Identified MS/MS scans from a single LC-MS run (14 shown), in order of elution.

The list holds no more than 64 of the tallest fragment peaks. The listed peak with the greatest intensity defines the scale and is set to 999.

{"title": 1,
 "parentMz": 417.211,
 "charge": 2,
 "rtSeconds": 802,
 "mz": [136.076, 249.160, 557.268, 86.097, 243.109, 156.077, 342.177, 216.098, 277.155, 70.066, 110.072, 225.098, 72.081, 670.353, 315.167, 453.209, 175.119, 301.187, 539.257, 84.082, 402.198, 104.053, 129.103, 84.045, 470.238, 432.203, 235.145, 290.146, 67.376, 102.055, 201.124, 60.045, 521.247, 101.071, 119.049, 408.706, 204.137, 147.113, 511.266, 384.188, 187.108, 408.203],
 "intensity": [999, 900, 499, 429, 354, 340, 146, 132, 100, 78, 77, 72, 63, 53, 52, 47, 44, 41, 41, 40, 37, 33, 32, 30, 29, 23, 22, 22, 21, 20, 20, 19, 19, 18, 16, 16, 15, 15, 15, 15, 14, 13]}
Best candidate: YISQVSH
P(correct): 99%
Modified residues: none; Monoisotopic mass: 832.4079 Da; From protein: Neuropeptide (NEZAVI_LOCUS7537, A0A9P0H9F0)
Marked peaks: 60.045 = immonium S; 72.081 = immonium V; 84.045 = immonium Q-NH3; 86.097 = immonium L/I; 101.071 = immonium Q; 110.072 = immonium H; 136.076 = immonium Y; 156.077 = y_1; 187.108 = internal VS; 201.124 = internal IS; 216.098 = internal SQ; 225.098 = y_2-H2O; 243.109 = y_2; 249.160 = a_2; 277.155 = b_2; 315.167 = internal SQV; 342.177 = y_3; 402.198 = internal SQVS; 408.203 = precursor-H2O(2+); 453.209 = y_4-NH3; 470.238 = y_4; 539.257 = y_5-H2O; 557.268 = y_5; 670.353 = y_6

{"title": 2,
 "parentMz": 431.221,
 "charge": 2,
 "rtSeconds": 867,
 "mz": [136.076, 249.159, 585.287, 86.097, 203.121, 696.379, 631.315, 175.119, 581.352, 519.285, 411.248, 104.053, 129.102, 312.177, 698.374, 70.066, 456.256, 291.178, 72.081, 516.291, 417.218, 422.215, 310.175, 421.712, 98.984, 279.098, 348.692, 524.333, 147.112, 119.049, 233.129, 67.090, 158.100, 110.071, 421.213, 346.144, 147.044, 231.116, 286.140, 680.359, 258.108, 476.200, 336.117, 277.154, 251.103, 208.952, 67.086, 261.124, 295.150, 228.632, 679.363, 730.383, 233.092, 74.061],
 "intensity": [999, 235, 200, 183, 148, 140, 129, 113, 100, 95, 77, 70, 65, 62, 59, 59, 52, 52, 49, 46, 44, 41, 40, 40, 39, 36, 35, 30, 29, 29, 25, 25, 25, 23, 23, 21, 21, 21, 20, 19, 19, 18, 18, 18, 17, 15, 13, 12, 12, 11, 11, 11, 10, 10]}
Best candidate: YISSTYK
P(correct): 90%
Modified residues: none; Monoisotopic mass: 860.4280 Da; From protein: H15 domain-containing protein (NEZAVI_LOCUS2973, A0A9P0E8K8)
Marked peaks: 74.061 = immonium T; 86.097 = immonium L/I; 129.102 = y_1-H2O; 136.076 = immonium Y; 147.112 = y_1; 249.159 = a_2; 277.154 = b_2; 310.175 = y_2; 422.215 = precursor-H2O(2+); 585.287 = y_5; 680.359 = y_6-H2O; 698.374 = y_6

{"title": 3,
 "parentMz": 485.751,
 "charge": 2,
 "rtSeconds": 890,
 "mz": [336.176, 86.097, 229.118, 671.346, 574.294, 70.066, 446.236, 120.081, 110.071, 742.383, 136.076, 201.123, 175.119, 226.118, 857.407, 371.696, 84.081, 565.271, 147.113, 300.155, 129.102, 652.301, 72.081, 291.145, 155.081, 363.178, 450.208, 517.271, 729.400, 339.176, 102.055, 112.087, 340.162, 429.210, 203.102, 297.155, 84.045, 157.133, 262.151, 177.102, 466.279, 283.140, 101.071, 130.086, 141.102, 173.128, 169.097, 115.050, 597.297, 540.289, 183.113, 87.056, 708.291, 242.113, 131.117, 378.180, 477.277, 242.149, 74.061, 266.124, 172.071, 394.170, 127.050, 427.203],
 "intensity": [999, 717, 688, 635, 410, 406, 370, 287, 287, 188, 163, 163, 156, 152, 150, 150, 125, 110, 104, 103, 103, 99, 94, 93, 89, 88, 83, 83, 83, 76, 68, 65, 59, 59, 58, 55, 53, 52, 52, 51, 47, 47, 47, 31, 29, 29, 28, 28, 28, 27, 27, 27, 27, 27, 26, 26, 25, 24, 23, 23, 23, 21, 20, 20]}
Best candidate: IDAPGAPSSR
P(correct): 99%
Modified residues: none; Monoisotopic mass: 969.4880 Da; From protein: Kelch domain-containing protein 4 (NEZAVI_LOCUS6421, A0A9P0H6I4)
Marked peaks: 70.066 = immonium P; 86.097 = immonium L/I; 112.087 = immonium R-NH3; 141.102 = internal AP-CO; 155.081 = internal PG; 169.097 = internal AP; 175.119 = y_1; 201.123 = a_2; 226.118 = internal APG; 229.118 = b_2; 262.151 = y_2; 297.155 = internal APGA; 300.155 = b_3; 336.176 = y_7(2+); 363.178 = y_8-NH3(2+); 371.696 = y_8(2+); 429.210 = y_9(2+); 446.236 = y_4; 517.271 = y_5; 574.294 = y_6; 671.346 = y_7; 742.383 = y_8; 857.407 = y_9

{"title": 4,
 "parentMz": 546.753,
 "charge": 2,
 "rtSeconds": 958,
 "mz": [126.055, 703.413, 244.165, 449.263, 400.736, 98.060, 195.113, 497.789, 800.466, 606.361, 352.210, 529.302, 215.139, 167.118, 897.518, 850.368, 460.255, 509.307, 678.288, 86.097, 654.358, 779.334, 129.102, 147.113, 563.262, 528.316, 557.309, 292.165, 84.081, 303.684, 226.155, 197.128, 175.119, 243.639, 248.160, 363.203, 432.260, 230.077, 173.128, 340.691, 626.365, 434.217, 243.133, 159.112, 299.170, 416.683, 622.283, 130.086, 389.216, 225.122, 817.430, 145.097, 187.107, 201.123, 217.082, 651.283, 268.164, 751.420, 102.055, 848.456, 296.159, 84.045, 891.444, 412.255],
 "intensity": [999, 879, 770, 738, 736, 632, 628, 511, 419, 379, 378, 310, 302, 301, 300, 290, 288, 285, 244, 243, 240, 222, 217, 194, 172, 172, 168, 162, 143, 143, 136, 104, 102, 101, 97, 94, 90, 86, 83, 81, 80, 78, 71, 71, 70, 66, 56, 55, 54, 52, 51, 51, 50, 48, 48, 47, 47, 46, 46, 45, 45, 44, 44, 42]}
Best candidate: ELATDEC(cam)VR
P(correct): 90%
Modified residues: carbamidomethylation on C7; Monoisotopic mass: 1091.4917 Da; From protein: Zinc finger protein-like 1 homolog (NEZAVI_LOCUS4143, A0A9P0EBM2)
Marked peaks: 84.045 = immonium E-H2O; 86.097 = immonium L/I; 102.055 = a_1; 175.119 = y_1; 215.139 = a_2; 225.122 = b_2-H2O; 243.133 = b_2; 296.159 = b_3-H2O; 416.683 = y_7-H2O(2+); 434.217 = y_3; 563.262 = y_4; 678.288 = y_5; 779.334 = y_6; 850.368 = y_7

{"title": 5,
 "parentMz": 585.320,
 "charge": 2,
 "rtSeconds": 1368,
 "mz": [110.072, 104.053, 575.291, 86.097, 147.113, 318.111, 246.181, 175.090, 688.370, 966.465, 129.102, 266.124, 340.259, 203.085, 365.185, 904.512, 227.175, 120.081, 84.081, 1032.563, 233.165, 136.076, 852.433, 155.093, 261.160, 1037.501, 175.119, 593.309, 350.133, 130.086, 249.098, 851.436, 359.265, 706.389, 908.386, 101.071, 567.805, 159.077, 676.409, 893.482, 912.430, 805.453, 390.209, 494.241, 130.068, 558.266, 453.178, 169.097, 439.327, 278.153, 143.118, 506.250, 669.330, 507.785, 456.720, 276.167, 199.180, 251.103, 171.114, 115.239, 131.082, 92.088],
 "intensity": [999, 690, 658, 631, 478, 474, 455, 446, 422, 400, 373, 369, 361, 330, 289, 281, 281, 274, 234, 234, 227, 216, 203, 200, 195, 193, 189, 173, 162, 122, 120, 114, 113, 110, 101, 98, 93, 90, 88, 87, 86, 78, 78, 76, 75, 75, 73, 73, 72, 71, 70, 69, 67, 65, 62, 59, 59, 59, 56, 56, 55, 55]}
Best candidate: HQEVVIVSMK
P(correct): 99%
Modified residues: none; Monoisotopic mass: 1168.6274 Da; From protein: AP-2 complex subunit alpha (NEZAVI_LOCUS3715, A0A9P0EAN5)
Marked peaks: 84.081 = immonium K-NH3; 86.097 = immonium L/I; 101.071 = immonium Q; 104.053 = immonium M; 110.072 = immonium H; 129.102 = y_1-H2O; 130.086 = y_1-NH3; 147.113 = y_1; 249.098 = b_2-NH3; 266.124 = b_2; 278.153 = y_2; 365.185 = y_3; 494.241 = b_4; 507.785 = y_9-H2O(2+); 575.291 = b_5-H2O; 593.309 = b_5; 676.409 = y_6; 688.370 = b_6-H2O; 706.389 = b_6; 805.453 = b_7; 904.512 = y_8; 1032.563 = y_9
Likely also present: MADYLNATNR (2+), giving 175.119 = y_1; 203.085 = b_2; 318.111 = b_3; 390.209 = y_3; 851.436 = y_7; 966.465 = y_8; 1037.501 = y_9

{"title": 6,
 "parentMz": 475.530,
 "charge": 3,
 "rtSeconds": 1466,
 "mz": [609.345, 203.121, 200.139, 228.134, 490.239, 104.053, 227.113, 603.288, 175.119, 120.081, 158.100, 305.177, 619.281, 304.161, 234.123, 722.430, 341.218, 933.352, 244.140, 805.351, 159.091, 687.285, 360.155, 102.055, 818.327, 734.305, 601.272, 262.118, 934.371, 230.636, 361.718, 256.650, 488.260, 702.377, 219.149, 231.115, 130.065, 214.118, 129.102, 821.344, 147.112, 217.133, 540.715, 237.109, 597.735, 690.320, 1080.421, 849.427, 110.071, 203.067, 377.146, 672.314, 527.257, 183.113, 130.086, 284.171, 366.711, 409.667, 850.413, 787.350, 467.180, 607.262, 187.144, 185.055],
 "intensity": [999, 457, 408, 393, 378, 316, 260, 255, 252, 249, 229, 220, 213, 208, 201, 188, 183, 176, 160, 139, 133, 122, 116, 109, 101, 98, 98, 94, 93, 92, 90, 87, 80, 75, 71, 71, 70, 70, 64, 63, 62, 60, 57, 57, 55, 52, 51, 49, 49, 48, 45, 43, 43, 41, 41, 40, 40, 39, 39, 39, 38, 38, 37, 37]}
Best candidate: MVNFDMC(cam)DQHK
P(correct): 99%
Modified residues: carbamidomethylation on C7; Monoisotopic mass: 1423.5683 Da; From protein: NADP-dependent oxidoreductase domain-containing protein (NEZAVI_LOCUS9871, A0A9P0HEW4)
Marked peaks: 104.053 = immonium M; 110.071 = immonium H; 120.081 = immonium F; 129.102 = y_1-H2O; 130.086 = y_1-NH3; 147.112 = y_1; 203.121 = a_2; 231.115 = b_2; 284.171 = y_2; 377.146 = internal NFD; 409.667 = y_6(2+); 467.180 = y_7(2+); 527.257 = y_4; 540.715 = y_8(2+); 597.735 = y_9(2+); 687.285 = y_5; 818.327 = y_6; 933.352 = y_7; 1080.421 = y_8
Likely also present: SRPFDSDEWER (3+), giving 175.119 = y_1; 244.140 = b_2; 304.161 = y_2; 488.260 = b_4; 490.239 = y_3; 603.288 = b_5; 619.281 = y_4; 690.320 = b_6; 734.305 = y_5; 805.351 = b_7; 821.344 = y_6

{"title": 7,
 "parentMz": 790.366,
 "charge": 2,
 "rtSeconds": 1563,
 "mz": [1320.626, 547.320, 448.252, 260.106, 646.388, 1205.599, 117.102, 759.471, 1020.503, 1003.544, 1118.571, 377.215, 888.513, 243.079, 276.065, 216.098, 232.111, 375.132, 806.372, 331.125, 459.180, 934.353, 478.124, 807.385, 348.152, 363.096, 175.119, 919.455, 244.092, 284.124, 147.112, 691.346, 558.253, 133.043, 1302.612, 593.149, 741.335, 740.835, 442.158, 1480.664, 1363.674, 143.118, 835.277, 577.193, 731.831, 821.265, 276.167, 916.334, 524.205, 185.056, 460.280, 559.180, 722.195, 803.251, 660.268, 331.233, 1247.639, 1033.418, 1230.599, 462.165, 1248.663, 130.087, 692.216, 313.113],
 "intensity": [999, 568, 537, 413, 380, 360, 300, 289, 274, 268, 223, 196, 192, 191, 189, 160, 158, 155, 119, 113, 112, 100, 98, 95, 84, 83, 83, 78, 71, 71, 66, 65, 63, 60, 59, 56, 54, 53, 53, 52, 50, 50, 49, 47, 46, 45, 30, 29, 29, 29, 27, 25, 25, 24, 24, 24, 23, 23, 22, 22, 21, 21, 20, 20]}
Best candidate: VC(cam)DSDDELVVATTR
P(correct): 99%
Modified residues: carbamidomethylation on C2; Monoisotopic mass: 1578.7196 Da; From protein: Valine--tRNA ligase (NEZAVI_LOCUS2904, A0A9P0H341)
Marked peaks: 133.043 = immonium C(cam); 175.119 = y_1; 232.111 = a_2; 260.106 = b_2; 276.065 = internal C(cam)D; 276.167 = y_2; 363.096 = internal C(cam)DS; 375.132 = b_3; 377.215 = y_3; 448.252 = y_4; 462.165 = b_4; 478.124 = internal C(cam)DSD; 547.320 = y_5; 559.180 = b_5-H2O; 577.193 = b_5; 646.388 = y_6; 692.216 = b_6; 731.831 = y_13-H2O(2+); 740.835 = y_13(2+); 741.335 = y_13(2+) iso1; 759.471 = y_7; 803.251 = b_7-H2O; 821.265 = b_7; 888.513 = y_8; 916.334 = b_8-H2O; 934.353 = b_8; 1003.544 = y_9; 1033.418 = b_9; 1118.571 = y_10; 1205.599 = y_11; 1302.612 = y_12-H2O; 1320.626 = y_12; 1480.664 = y_13

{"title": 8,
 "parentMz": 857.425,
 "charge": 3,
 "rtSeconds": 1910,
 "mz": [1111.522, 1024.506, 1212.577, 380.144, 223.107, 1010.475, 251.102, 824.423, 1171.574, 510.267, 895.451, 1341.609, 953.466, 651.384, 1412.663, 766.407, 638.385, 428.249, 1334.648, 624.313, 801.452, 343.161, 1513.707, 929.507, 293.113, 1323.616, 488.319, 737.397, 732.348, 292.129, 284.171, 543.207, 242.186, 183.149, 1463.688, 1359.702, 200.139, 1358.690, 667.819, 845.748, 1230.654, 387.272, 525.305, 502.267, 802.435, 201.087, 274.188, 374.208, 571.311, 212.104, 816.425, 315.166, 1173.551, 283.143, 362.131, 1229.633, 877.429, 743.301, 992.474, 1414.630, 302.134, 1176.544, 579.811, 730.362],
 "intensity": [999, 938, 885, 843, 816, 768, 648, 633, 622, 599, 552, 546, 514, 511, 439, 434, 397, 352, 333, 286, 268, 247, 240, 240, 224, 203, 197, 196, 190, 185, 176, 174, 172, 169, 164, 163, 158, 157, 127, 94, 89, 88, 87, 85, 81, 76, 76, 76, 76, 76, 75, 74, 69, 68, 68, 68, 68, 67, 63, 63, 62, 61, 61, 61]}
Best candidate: IKGEPIYQQTAETTDEDYTIVR
P(correct): 99%
Modified residues: none; Monoisotopic mass: 2569.2548 Da; From protein: Neuroglian (NEZAVI_LOCUS4484, A0A9P0EAJ8)
Marked peaks: 201.087 = internal AE; 242.186 = b_2; 274.188 = y_2; 292.129 = internal YQ; 302.134 = internal TAE; 315.166 = internal KGE; 362.131 = internal DYT-H2O; 374.208 = internal PIY; 380.144 = internal DYT; 387.272 = y_3; 428.249 = b_4; 488.319 = y_4; 502.267 = internal PIYQ; 525.305 = b_5; 579.811 = b_10(2+); 638.385 = b_6; 651.384 = y_5; 766.407 = y_6; 801.452 = b_7; 877.429 = y_7-H2O; 895.451 = y_7; 929.507 = b_8; 992.474 = y_8-H2O; 1010.475 = y_8; 1111.522 = y_9; 1212.577 = y_10; 1229.633 = b_11; 1323.616 = y_11-H2O; 1341.609 = y_11; 1358.690 = b_12; 1359.702 = b_12 iso1; 1412.663 = y_12; 1513.707 = y_13

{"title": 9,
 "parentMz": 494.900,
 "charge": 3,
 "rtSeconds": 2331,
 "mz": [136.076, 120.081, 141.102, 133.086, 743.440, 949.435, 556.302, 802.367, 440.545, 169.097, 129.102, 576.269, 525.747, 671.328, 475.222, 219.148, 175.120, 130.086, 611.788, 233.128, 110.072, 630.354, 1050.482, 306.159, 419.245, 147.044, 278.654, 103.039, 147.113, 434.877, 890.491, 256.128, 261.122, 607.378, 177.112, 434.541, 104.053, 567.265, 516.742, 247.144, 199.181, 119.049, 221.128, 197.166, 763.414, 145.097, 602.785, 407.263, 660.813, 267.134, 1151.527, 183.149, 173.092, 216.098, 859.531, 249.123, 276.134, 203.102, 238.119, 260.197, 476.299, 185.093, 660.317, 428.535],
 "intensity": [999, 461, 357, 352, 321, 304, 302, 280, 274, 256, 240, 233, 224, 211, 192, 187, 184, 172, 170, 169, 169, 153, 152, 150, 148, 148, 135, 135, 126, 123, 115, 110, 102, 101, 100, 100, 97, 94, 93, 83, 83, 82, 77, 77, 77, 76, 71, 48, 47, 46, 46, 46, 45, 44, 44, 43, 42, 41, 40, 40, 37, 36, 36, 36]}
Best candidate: YPATTFMDHIMR
P(correct): 99%
Modified residues: none; Monoisotopic mass: 1481.6795 Da; From protein: ATP-citrate synthase (NEZAVI_LOCUS9410, A0A9P0HD35)
Marked peaks: 104.053 = immonium M; 110.072 = immonium H; 120.081 = immonium F; 136.076 = immonium Y; 141.102 = internal PA-CO; 145.097 = internal AT-CO; 169.097 = internal PA; 173.092 = internal AT; 175.120 = y_1; 185.093 = internal TT-H2O; 203.102 = internal TT; 221.128 = internal TF-CO; 233.128 = a_2; 249.123 = internal TF; 261.122 = b_2; 278.654 = y_4(2+); 306.159 = y_2; 419.245 = y_3; 440.545 = y_11(3+); 475.222 = y_7(2+); 516.742 = y_8-H2O(2+); 525.747 = y_8(2+); 556.302 = y_4; 567.265 = y_9-H2O(2+); 576.269 = y_9(2+); 602.785 = y_10-H2O(2+); 611.788 = y_10(2+); 660.317 = y_11(2+); 671.328 = y_5; 802.367 = y_6; 949.435 = y_7; 1050.482 = y_8; 1151.527 = y_9

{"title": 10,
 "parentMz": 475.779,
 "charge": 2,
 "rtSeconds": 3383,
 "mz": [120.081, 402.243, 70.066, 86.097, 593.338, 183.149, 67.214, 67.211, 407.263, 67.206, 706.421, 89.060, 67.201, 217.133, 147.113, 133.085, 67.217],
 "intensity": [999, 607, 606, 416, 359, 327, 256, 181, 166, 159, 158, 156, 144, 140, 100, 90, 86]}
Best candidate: FPLWFLK
P(correct): 99%
Modified residues: none; Monoisotopic mass: 949.5426 Da; From protein: Large ribosomal subunit protein uL3m (NEZAVI_LOCUS7153, A0A9P0H837)
Marked peaks: 70.066 = immonium P; 86.097 = immonium L/I; 120.081 = immonium F; 147.113 = y_1; 217.133 = a_2; 402.243 = y_6(2+); 407.263 = y_3; 593.338 = y_4; 706.421 = y_5

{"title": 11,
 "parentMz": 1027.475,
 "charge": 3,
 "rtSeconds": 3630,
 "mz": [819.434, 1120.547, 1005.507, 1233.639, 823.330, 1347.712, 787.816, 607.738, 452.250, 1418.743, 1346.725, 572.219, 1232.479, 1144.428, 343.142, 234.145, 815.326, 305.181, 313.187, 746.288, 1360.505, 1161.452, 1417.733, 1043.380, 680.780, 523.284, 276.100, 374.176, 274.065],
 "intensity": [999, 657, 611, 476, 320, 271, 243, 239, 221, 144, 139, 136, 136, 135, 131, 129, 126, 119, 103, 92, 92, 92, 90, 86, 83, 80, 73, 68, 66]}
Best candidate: QAIDDDC(cam)NQTAQMTAAILDWPQAAFASK
P(correct): 90%
Modified residues: carbamidomethylation on C7; Monoisotopic mass: 3079.4015 Da; From protein: Electron transfer flavoprotein subunit beta (NEZAVI_LOCUS3740, A0A9P0EFT0)
Marked peaks: 234.145 = y_2; 305.181 = y_3; 313.187 = b_3; 452.250 = y_4; 523.284 = y_5; 819.434 = y_8; 1005.507 = y_9; 1043.380 = b_9-NH3; 1120.547 = y_10; 1144.428 = b_10-NH3; 1161.452 = b_10; 1232.479 = b_11; 1233.639 = y_11; 1346.725 = y_12; 1417.733 = y_13; 1418.743 = y_13 iso1

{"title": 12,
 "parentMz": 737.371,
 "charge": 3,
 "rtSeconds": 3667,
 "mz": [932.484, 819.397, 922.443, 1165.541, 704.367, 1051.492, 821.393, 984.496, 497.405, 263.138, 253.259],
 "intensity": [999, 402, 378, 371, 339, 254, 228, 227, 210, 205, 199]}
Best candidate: DPQHIIDIINEEEEQFLK
P(correct): 90%
Modified residues: none; Monoisotopic mass: 2209.0903 Da; From protein: Alanine--tRNA ligase (NEZAVI_LOCUS494, A0A9P0DY89)
Marked peaks: 704.367 = b_6; 819.397 = b_7; 922.443 = y_7; 932.484 = b_8; 1051.492 = y_8; 1165.541 = y_9

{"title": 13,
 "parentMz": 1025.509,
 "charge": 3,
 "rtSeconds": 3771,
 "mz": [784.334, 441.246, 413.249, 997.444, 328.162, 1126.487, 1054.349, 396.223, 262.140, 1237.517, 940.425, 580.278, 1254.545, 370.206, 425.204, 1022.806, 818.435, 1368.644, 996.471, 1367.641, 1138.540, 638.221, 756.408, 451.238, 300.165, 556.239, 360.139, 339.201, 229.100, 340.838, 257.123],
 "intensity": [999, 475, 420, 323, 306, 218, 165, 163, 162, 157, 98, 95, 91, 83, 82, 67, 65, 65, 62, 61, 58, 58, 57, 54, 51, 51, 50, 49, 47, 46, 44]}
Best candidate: AGAAGIPAFYTPTAFGTLIQEGGVPMMYDK
P(correct): 90%
Modified residues: none; Monoisotopic mass: 3073.4929 Da; From protein: Succinyl-CoA:3-ketoacid-coenzyme A transferase (NEZAVI_LOCUS5317, A0A9P0EEG2)
Marked peaks: 229.100 = internal PM; 257.123 = internal GAAG; 262.140 = y_2; 300.165 = a_5; 328.162 = b_5; 339.201 = internal AGIP; 360.139 = internal PMM; 413.249 = a_6; 425.204 = y_3; 441.246 = b_6; 556.239 = y_4; 580.278 = internal PAFYT; 756.408 = b_9; 784.334 = y_6; 940.425 = y_8; 997.444 = y_9; 1126.487 = y_10; 1237.517 = y_11-NH3; 1254.545 = y_11; 1367.641 = y_12; 1368.644 = y_12 iso1

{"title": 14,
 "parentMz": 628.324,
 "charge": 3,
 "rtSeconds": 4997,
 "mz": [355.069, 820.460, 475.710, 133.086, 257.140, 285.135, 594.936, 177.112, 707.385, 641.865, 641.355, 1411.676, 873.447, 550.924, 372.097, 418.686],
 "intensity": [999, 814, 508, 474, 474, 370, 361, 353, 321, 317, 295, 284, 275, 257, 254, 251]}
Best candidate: HFSTEPHNLLNLASFR
P(correct): 90%
Modified residues: none; Monoisotopic mass: 1881.9486 Da; From protein: Large ribosomal subunit protein eL28 (NEZAVI_LOCUS1391, A0A9P0EA53)
Marked peaks: 257.140 = a_2; 285.135 = b_2; 418.686 = b_7(2+); 475.710 = b_8(2+); 641.355 = y_11(2+); 707.385 = y_6; 820.460 = y_7; 873.447 = y_15(2+)

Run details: The analysed material came from Nezara viridula. Sample details: material: salivary glands; sex and stage: mature female; extract: soluble protein extract, trypsin digest. Proteins were digested with trypsin. Note that the instrument was Q Exactive Plus.